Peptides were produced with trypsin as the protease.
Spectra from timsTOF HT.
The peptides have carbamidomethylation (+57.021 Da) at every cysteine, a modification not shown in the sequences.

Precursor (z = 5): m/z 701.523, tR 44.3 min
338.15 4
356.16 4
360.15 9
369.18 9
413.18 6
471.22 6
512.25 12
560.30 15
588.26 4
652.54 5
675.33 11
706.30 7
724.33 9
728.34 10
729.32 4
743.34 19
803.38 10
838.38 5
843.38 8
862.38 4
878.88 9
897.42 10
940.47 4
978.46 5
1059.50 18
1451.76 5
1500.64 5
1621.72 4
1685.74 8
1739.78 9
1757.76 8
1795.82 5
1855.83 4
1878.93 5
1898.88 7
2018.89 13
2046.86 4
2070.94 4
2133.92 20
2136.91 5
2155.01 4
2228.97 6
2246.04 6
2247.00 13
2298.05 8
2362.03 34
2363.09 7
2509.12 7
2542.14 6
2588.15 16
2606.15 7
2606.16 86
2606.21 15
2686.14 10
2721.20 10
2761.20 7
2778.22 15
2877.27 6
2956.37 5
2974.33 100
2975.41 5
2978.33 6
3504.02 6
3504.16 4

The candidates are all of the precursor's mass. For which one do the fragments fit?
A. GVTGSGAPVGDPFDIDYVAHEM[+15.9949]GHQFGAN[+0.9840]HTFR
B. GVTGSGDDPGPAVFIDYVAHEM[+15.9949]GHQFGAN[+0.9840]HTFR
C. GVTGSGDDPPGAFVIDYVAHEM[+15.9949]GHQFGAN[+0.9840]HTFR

GVTGSGAPVGDPFDIDYVAHEM[+15.9949]GHQFGAN[+0.9840]HTFR, listed as A.

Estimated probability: 0.95
Interpreted peaks: y4 at 560.30; y5 at 675.33; y7 at 803.38; y14 at 1685.74; y14++ at 843.38; y15++ at 878.88; y16 at 1855.83; y17 at 2018.89; y18 at 2133.92; y19 at 2247.00; y20 at 2362.03; y21 at 2509.12; y22 at 2606.15; y23 at 2721.20; y24 at 2778.22; y25 at 2877.27; y26 at 2974.33; b20++ at 978.46; y6-H2O at 728.34; y6-NH3 at 729.32; y14-CH4SO at 1621.72; y19-H2O at 2228.97; y22-CH4SO at 2542.14; y22-H2O at 2588.15; y24-NH3 at 2761.20; b7-H2O at 512.25; int. AHE at 338.15; int. PVGD at 369.18